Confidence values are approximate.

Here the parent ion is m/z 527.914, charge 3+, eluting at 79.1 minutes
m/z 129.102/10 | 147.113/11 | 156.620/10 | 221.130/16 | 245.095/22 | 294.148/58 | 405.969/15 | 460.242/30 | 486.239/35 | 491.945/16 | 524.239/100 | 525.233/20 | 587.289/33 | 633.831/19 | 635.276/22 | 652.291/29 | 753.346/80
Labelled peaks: 147.113: y1 +K, 294.148: y2 +M(ox), 524.239: y4 +TE, 652.291: y5 +Q, 753.346: y6 +T, 245.095: b2 +M(ox)P, 486.239: b4 +IQ, 587.289: b5 +T, 129.102: y1-H2O, 460.242: y4-CH4SO, 635.276: y5-NH3
Suggested sequence: M(ox)PIQTNQTQTEM(ox)K [0.99]
Formula: C63H108N18O25S2; Explained intensity: 82%; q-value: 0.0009; Residues whose order the peaks leave open: M1-P2, I3-Q4, N6-Q7, T10-E11

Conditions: Conditions of this sample: organism: Helicobacter pylori. Proteins were subjected to digestion with trypsin.